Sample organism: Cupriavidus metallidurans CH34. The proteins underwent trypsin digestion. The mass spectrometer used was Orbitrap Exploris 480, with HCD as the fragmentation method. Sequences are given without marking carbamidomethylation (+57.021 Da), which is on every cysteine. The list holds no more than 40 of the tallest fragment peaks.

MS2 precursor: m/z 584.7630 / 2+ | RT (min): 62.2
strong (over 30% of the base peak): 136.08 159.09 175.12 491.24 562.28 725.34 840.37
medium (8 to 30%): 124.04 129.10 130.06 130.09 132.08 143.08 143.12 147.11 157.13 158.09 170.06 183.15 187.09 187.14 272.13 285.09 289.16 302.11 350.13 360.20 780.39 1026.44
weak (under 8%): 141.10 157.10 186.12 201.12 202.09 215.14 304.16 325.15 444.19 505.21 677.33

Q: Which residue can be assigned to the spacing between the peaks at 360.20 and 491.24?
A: The residue matching the gap of 131.04 is methionine (M), residue mass 131.04.

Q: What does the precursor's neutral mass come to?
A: 1167.511 Da. Working: subtract the proton mass 1.00728 from the m/z, then multiply by 2.

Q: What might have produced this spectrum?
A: AAWDYAMAGGR - near certain

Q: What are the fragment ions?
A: 175.12 [y1], 289.16 [y3], 360.20 [y4], 491.24 [y5], 562.28 [y6], 725.34 [y7], 840.37 [y8], 1026.44 [y9], 143.08 [b2], 444.19 [b4], 158.09 [y1-NH3], 272.13 [y3-NH3], 505.21 [y9-NH3^2+], 302.11 [internal-WD], 350.13 [internal-DYA], 136.08 [imm. Y], 159.09 [imm. W]